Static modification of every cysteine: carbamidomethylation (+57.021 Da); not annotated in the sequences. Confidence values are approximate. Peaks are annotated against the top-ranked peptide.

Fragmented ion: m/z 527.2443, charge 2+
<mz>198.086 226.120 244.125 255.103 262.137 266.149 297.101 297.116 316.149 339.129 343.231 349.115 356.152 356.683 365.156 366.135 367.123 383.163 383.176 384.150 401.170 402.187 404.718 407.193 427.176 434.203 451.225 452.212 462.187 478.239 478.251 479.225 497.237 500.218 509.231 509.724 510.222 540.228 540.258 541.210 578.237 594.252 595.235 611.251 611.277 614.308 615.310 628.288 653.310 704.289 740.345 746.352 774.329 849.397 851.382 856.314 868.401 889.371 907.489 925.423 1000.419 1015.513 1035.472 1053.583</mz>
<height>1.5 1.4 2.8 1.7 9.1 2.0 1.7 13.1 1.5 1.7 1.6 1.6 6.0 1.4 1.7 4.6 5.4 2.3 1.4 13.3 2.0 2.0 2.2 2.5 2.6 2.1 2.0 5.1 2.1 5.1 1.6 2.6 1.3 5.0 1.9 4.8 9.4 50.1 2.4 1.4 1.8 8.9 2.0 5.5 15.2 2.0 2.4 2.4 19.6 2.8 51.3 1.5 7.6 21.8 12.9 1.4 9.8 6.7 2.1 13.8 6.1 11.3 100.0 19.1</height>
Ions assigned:
* 262.137 = y2
* 540.228 = y4
* 653.310 = y5
* 740.345 = y6
* 868.401 = y7
* 925.423 = y8
* 244.125 = y2-H2O
* 407.193 = y3-H2O
* 851.382 = y7-NH3
* 297.116 = b3-NH3
* 383.163 = b4-H2O
* 384.150 = b4-NH3
* 497.237 = b5-NH3
* 611.277 = b6-H2O
* 889.371 = b8-H2O
* 316.149 = int(SLD)
Matches: {"QGQSLDYDK": 0.99}
Modifications: none
Formula: C44H68N12O18
Calculated monoisotopic mass: 1052.4775 Da
Error: -3.2 ppm
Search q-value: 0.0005
Residues the ladder does not order: D6-Y7, D8-K9

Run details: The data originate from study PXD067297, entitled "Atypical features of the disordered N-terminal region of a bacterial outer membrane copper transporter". Sampled organism(s): Caulobacter vibrioides NA1000. Sample conditions: strain: NA1000; medium: PYE. The peptides result from digestion with trypsin. Recorded on timsTOF Pro.